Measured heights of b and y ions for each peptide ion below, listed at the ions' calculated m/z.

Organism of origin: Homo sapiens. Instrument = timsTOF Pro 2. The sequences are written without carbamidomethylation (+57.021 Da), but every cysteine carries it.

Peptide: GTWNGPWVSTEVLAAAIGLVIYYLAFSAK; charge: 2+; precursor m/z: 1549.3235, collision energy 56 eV
(523.287,75) [y5+]
(799.352,100) [b7+]
(898.421,17) [b8+]
(1075.582,36) [y9+]
(1174.651,33) [y10+]
(1287.735,16) [y11+]
(1344.756,70) [y12+]
(1670.952,55) [y16+]

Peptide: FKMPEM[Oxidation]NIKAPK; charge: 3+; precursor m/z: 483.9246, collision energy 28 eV
(244.166,12) [y2+]
(276.171,27) [b2+]
(315.203,33) [y3+]
(407.211,24) [b3+]
(443.298,74) [y4+]
(522.281,100) [y9++]
(556.382,31) [y5+]
(587.802,46) [y10++]
(633.307,12) [b5+]
(652.331,38) [b11++]
(670.425,49) [y6+]
(780.342,13) [b6+]
(946.503,25) [y8+]

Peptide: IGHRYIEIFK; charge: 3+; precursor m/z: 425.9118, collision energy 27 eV
(294.181,33) [y2+]
(406.731,89) [y6++]
(407.265,24) [y3+]
(464.273,56) [b4+]
(484.782,49) [y7++]
(536.308,60) [y4+]
(553.311,61) [y8++]
(565.311,13) [b9++]
(581.822,65) [y9++]
(627.336,61) [b5+]
(649.392,12) [y5+]
(740.420,39) [b6+]
(812.455,27) [y6+]
(869.463,100) [b7+]
(982.547,33) [b8+]

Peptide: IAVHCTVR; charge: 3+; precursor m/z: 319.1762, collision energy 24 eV
(268.136,9) [y4++]
(274.187,26) [y2+]
(336.666,17) [y5++]
(375.235,19) [y3+]
(535.266,100) [y4+]
(672.325,27) [y5+]

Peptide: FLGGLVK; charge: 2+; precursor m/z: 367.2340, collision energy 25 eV
(246.181,26) [y2+]
(359.265,17) [y3+]
(416.287,38) [y4+]
(473.308,100) [y5+]
(488.287,16) [b5+]
(586.392,77) [y6+]

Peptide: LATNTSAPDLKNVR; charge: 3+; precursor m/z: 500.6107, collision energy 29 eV
(258.666,19) [y4++]
(274.187,18) [y2+]
(315.208,19) [y5++]
(372.722,25) [y6++]
(388.230,29) [y3+]
(421.248,50) [y7++]
(456.767,37) [y8++]
(500.283,29) [y9++]
(516.325,48) [y4+]
(550.807,11) [y10++]
(556.801,24) [b11++]
(613.822,23) [b12++]
(629.409,17) [y5+]
(658.352,27) [y12++]
(663.357,12) [b13++]
(693.870,15) [y13++]
(744.436,20) [y6+]
(841.489,100) [y7+]
(912.526,14) [y8+]
(999.558,21) [y9+]
(1100.606,29) [y10+]

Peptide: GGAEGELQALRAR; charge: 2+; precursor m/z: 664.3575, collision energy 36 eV
(372.151,47) [b5+]
(501.194,82) [b6+]
(515.341,79) [y4+]
(614.278,100) [b7+]
(714.437,53) [y6+]
(813.374,37) [b9+]
(827.521,76) [y7+]
(1153.596,37) [b12+]

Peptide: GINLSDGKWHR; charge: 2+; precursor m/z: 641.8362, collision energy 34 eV
(285.156,25) [b3+]
(312.178,35) [y2+]
(398.240,100) [b4+]
(498.257,61) [y3+]
(600.299,44) [b6+]
(683.374,62) [y5+]
(798.401,34) [y6+]
(885.433,29) [y7+]
(998.517,83) [y8+]
(1112.560,14) [y9+]

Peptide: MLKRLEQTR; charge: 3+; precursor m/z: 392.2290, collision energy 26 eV
(276.167,27) [y2+]
(373.227,32) [b3+]
(401.730,6) [y6++]
(404.225,20) [y3+]
(450.260,29) [b7++]
(465.778,100) [y7++]
(522.320,30) [y8++]
(529.328,12) [b4+]
(533.268,28) [y4+]
(642.412,21) [b5+]
(646.352,69) [y5+]
(771.455,5) [b6+]

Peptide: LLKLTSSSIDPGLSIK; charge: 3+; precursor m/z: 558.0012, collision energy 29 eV
(260.197,25) [y2+]
(328.721,29) [b6++]
(347.229,8) [y3+]
(355.270,15) [b3+]
(460.313,20) [y4+]
(468.354,13) [b4+]
(508.785,29) [y10++]
(517.334,29) [y5+]
(552.301,15) [y11++]
(569.402,6) [b5+]
(614.387,100) [y6+]
(656.434,35) [b6+]
(659.367,6) [y13++]
(706.903,8) [b14++]
(729.414,38) [y7+]
(743.466,13) [b7+]
(830.498,26) [b8+]
(842.498,29) [y8+]
(929.530,7) [y9+]
(943.582,6) [b9+]
(1058.609,6) [b10+]

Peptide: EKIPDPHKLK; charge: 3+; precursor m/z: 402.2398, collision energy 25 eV
(260.197,59) [y2+]
(311.705,100) [y5++]
(371.229,78) [b3+]
(525.351,73) [y4+]
(583.309,86) [b5+]

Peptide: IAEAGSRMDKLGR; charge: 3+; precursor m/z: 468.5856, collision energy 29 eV
(345.224,21) [y3+]
(360.197,22) [y6++]
(438.248,47) [y7++]
(466.219,34) [b9++]
(473.319,14) [y4+]
(510.274,13) [y9++]
(545.793,90) [y10++]
(610.314,53) [y11++]
(645.833,100) [y12++]
(685.363,16) [b7+]
(719.387,16) [y6+]
(1019.542,17) [y9+]
(1229.631,14) [b12+]

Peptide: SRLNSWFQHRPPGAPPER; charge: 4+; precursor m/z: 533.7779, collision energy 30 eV
(362.193,70) [y7++]
(401.214,64) [y3+]
(410.719,11) [y8++]
(446.227,23) [b7++]
(471.267,36) [b4+]
(488.770,25) [y9++]
(498.267,73) [y4+]
(557.299,32) [y10++]
(558.299,65) [b5+]
(626.326,100) [y6+]
(694.863,68) [y12++]
(723.378,12) [y7+]
(744.379,22) [b6+]
(820.431,25) [y8+]